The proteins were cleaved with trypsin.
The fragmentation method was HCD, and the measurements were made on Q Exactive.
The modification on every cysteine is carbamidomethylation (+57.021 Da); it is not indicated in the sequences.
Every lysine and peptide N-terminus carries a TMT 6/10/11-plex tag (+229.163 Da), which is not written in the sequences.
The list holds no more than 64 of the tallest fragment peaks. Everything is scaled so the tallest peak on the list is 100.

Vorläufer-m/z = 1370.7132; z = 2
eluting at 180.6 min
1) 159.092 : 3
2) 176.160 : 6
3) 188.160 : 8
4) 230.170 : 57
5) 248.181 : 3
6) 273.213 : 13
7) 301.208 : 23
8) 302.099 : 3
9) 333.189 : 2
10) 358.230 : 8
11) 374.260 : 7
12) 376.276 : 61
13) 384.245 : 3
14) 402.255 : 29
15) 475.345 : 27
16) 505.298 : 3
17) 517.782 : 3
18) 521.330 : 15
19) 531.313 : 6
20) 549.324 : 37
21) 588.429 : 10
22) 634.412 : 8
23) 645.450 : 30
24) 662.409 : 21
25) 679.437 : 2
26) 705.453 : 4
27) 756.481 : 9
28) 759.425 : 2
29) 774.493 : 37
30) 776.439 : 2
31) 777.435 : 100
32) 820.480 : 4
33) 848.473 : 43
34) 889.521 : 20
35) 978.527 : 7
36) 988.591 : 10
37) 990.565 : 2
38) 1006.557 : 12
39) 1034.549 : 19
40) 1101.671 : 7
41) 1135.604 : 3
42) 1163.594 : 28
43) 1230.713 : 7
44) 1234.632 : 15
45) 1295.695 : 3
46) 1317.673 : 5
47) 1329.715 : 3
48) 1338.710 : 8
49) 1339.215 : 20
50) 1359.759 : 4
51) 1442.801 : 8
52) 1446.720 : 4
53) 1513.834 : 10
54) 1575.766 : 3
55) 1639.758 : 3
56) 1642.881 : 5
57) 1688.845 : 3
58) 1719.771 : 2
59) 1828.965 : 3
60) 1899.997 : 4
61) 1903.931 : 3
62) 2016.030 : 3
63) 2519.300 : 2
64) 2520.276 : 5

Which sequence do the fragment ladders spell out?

With a charge of 2+, the precursor at m/z 1370.7132 amounts to 2739.412 Da as a neutral molecule.

y ions in order from the C-terminus, measured from water plus a proton (19.018):
y1 376.276: +357.258 = K(+229.16)
y2 475.345: +99.069 = V
y3 588.429: +113.084 = L/I
y4 645.450: +57.021 = G
y5 774.493: +129.043 = E
y6 889.521: +115.028 = D
y7 988.591: +99.070 = V
y8 1101.671: +113.080 = L/I
y9 1230.713: +129.042 = E
y10 1359.759: +129.046 = E
From the end of the y ladder to the whole peptide (MH+): 1380.66 = a gap of unknown composition

b series (read from the N-terminus; start 1.007, a proton):
b1 301.208: +300.201 = A with the terminal +229.16
b2 402.255: +101.047 = T
b3 549.324: +147.069 = F
b4 662.409: +113.085 = L/I
b5 777.435: +115.026 = D
b6 848.473: +71.038 = A
b7 1034.549: +186.076 = W
b8 1163.594: +129.045 = E
b9 1234.632: +71.038 = A
b? 1639.758: +405.126 = a gap of unknown composition

Given the precursor mass, the b ion at 1234.632 and the y ion at 1359.759 break bonds that are 147.04 apart: M(+15.99)

With a calculated mass of 2739.408 Da, ATFLDAWEAM[Oxidation]EELVDEGLVK is the matched peptide. These steps cannot tell L from I.

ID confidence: almost certain
Explained peaks: 159.09 imm. W; 230.17 whole tag; 273.21 a1; 301.21 b1; 302.10 int. DEG; 374.26 a2; 376.28 y1; 384.25 b2-H2O; 402.26 b2; 475.35 y2; 521.33 a3; 531.31 b3-H2O; 549.32 b3; 588.43 y3; 634.41 a4; 645.45 y4; 662.41 b4; 756.48 y5-H2O; 759.43 b5-H2O; 774.49 y5; 777.44 b5; 820.48 a6; 848.47 b6; 889.52 y6; 988.59 y7; 1006.56 a7; 1034.55 b7; 1101.67 y8; 1135.60 a8; 1163.59 b8; 1230.71 y9; 1234.63 b9; 1317.67 b10-CH4SO; 1338.71 precursor-CH4SO^2; 1339.22 precursor-CH4SO^2 M+1; 1359.76 y10; 1442.80 y11-CH4SO; 1446.72 b11-CH4SO; 1513.83 y12-CH4SO; 1639.76 b12; 1642.88 y13-CH4SO; 1688.85 b13-CH4SO; 1828.97 y14-CH4SO; 1900.00 y15-CH4SO